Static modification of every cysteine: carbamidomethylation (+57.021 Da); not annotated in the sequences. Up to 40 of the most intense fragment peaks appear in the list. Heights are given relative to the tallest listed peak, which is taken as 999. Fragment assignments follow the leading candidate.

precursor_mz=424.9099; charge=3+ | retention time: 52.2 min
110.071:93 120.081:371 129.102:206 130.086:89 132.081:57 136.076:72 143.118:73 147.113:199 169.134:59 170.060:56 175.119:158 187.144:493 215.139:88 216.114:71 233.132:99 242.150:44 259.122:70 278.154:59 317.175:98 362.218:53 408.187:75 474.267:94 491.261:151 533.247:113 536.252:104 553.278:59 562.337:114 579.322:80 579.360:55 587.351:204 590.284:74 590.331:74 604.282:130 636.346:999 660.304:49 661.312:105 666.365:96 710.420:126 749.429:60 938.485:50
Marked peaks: 120.081 [immonium F], 129.102 [y1-H2O], 147.113 [y1], 491.261 [b4-NH3], 536.252 [y4-NH3], 666.365 [y5], 110.071 [immonium H], 130.086 [y1-NH3], 408.187 [y3-NH3], 590.331 [b5-NH3], 278.154 [y2], 553.278 [y4], 362.218 [b3-NH3]
Sequence: KIHEVLQFMK
Confidence in the match: highly likely, 90%
Precursor error: +1.5 ppm
Share of listed intensity explained: 31%
Backbone bonds with an ion: 4 of 9
Precursor neutral mass: 1271.708 Da

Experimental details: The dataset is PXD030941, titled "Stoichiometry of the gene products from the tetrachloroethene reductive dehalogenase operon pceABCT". The proteins were cleaved with trypsin. Acquisition was done on Orbitrap Exploris 480.